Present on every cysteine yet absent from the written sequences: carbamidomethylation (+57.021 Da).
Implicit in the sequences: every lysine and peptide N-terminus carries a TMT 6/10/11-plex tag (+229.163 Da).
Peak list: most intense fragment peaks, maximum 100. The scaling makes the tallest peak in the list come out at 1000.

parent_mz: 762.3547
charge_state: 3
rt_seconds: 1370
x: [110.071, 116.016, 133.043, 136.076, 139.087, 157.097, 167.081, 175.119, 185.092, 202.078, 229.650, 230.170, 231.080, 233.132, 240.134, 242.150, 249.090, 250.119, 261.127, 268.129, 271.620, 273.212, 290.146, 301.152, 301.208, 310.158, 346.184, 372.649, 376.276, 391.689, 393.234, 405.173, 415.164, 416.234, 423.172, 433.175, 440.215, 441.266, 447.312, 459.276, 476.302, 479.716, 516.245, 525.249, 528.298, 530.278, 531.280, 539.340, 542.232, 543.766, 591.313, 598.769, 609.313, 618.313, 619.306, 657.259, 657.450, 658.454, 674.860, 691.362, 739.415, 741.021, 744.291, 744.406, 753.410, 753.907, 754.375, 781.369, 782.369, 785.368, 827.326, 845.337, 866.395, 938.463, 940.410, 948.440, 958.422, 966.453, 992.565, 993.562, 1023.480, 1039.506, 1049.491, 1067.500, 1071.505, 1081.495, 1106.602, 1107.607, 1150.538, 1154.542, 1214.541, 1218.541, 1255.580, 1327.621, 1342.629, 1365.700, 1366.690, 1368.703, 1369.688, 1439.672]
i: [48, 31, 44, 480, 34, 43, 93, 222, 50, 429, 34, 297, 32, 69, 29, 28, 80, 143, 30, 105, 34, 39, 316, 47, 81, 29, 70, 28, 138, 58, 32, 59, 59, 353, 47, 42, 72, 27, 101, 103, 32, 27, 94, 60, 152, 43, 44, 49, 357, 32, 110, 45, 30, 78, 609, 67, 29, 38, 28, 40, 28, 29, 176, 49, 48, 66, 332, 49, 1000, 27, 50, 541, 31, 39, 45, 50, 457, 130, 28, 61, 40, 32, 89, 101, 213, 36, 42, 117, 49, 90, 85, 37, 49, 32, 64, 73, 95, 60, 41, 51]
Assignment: AGTCYPSTM[Oxidation]IITSDHDDR (prob. 90%)
Mods: oxidation on M9
Formula: C91[13C]4H150N25[15N]O35S2
Precursor error: +5.2 ppm
Share of listed intensity explained: 67%
Cleavages seen: 15 of 17
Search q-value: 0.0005
Precursor neutral mass: 2284.042 Da
Order taken from the database: G2-T3, P6-S7
Interpreted peaks: 110.07: immonium H, 133.04: immonium C(cam), 136.08: immonium Y, 157.10: internal PS-CO, 167.08: internal PS-H2O, 175.12: y1, 185.09: internal PS, 230.17: intact tag, 231.08: internal TM[Oxidation]-H2O, 233.13: internal M[Oxidation]I-CO, 249.09: internal TM[Oxidation], 261.13: internal M[Oxidation]I, 271.62: y4(2+), 273.21: a1, 290.15: y2, 301.21: b1, 372.65: y6(2+), 405.17: y3, 423.17: y7(2+), 433.18: internal PSTM[Oxidation], 441.27: b3-H2O, 459.28: b3, 479.72: y8(2+), 542.23: y4, 591.31: a4, 619.31: b4, 657.26: y5, 741.02: parent-CH4SO(3+), 744.29: y6, 754.38: a5, 782.37: b5, 827.33: y7-H2O, 845.34: y7, 938.46: a7, 940.41: y8-H2O, 948.44: b7-H2O, 958.42: y8, 966.45: b7, 1039.51: a8, 1049.49: b8-H2O, 1067.50: b8, 1071.51: y9, 1150.54: b9-CH4SO, 1154.54: y10-CH4SO, 1214.54: b9, 1218.54: y10, 1327.62: b10, 1342.63: y12-CH4SO, 1439.67: y13-CH4SO

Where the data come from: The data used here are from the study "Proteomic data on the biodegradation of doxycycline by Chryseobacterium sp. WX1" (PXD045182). Sampled organism(s): Chryseobacterium sp. P567. Recorded for this sample: strain: WX1; material: cells; time: 24 h; medium: doxycycline degradation medium. The enzyme used for digestion was trypsin. Note that the data were acquired on Orbitrap Exploris 480 with HCD fragmentation.